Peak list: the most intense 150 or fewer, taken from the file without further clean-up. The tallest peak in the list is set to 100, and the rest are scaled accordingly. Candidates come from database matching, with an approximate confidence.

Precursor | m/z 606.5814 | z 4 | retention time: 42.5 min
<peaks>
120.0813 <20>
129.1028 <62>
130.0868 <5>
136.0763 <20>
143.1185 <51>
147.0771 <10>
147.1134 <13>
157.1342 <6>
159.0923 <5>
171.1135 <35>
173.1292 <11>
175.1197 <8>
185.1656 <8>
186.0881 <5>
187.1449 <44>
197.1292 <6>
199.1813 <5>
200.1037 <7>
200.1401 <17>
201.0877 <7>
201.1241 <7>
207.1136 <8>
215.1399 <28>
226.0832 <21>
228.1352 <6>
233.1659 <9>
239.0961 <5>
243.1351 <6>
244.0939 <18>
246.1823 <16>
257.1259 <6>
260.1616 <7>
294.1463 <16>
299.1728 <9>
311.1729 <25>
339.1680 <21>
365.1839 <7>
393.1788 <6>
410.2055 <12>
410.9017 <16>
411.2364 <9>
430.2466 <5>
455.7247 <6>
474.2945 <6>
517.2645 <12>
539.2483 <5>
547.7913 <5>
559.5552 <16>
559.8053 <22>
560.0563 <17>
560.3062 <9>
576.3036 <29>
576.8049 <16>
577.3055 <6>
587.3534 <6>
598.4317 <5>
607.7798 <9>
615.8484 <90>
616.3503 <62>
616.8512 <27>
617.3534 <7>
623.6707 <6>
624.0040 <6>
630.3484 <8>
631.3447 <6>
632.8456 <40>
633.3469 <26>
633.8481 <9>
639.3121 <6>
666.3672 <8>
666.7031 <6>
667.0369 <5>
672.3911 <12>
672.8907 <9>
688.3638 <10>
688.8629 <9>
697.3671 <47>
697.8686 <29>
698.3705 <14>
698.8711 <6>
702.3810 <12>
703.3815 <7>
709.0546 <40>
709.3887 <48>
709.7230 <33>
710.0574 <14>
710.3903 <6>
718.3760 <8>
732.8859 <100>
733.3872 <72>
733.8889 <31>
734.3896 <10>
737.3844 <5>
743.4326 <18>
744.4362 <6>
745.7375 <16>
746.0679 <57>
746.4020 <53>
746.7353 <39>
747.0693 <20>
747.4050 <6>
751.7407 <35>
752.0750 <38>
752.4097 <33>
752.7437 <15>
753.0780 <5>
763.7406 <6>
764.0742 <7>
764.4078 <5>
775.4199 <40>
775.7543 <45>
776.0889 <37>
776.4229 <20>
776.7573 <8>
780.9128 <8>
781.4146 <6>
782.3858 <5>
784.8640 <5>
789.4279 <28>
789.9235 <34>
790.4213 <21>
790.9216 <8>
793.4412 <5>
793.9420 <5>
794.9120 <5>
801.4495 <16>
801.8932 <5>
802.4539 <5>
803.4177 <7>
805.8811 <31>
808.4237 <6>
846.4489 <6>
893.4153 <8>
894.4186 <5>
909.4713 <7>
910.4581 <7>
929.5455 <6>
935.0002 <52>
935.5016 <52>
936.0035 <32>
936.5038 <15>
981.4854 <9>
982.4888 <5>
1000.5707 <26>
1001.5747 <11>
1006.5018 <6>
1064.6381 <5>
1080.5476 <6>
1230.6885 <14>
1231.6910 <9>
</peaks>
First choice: VAQGAKPGEGGQLPGFKVDEVIAR
Assignment confidence: 99%
Close rivals: none
Modified residues: none; Molecular formula: C107H175N31O33; Intensity explained: 43%; Bonds covered: 13 of 23; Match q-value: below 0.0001; Residues the ladder does not order: G4-A5, P7-E9, G10-Q12, P14-F16, E20-A23
Annotated peaks: y11++ at 615.8484 | y11++ M+1 at 616.3503 | y18++ M+1 at 935.5016 | y18++ at 935.0002 | a2 at 143.1185 | y21+++ M+1 at 709.3887 | y23+++ M+1 at 775.7543 | y21+++ at 709.0546 | y23+++ at 775.4199 | y22+++ M+1 at 752.0750 | y23+++ M+2 at 776.0889 | y22+++ at 751.7407 | b2 at 171.1135 | y21+++ M+2 at 709.7230 | y22+++ M+2 at 752.4097 | y18++ M+2 at 936.0035 | y11++ M+2 at 616.8512 | b4-NH3 at 339.1680 | internal GEG-H2O at 226.0832 | imm F at 120.0813 | y23+++ M+3 at 776.4229 | internal GEG at 244.0939 | y11+++ at 410.9017 | y7 at 801.4495 | y22+++ M+3 at 752.7437 | y18++ M+3 at 936.5038 | y21+++ M+3 at 710.0574 | y11 at 1230.6885 | y6 at 702.3810 | b5-NH3 at 410.2055 | y12++ at 672.3911 | y11 M+1 at 1231.6910 | y12++ M+1 at 672.8907 | b3 at 299.1728 | y11+++ M+1 at 411.2364 | y19+++ at 666.3672 | y1 at 175.1197 | y11++ M+3 at 617.3534 | y6 M+1 at 703.3815 | y19+++ M+1 at 666.7031 | y5 at 587.3534 | b12 at 1080.5476 | y18+++ M+1 at 624.0040 | internal AQG at 257.1259 | y18+++ at 623.6707 | y8 at 929.5455 | y7 M+1 at 802.4539 | y15++ at 793.4412 | y15++ M+1 at 793.9420 | y19+++ M+2 at 667.0369 | internal PGFK at 430.2466

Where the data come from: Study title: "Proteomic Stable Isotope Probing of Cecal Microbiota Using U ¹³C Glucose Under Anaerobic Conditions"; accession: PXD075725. Experimental condition: organism: mouse cecal microbiota; treatment: 100% U-13C glucose labelling; medium: deoxygenated M9 medium with 0.3 g/L sodium thioglycolate; setting: anaerobic incubation. Digested with trypsin. Recorded with HCD fragmentation (instrument: Orbitrap Fusion Lumos).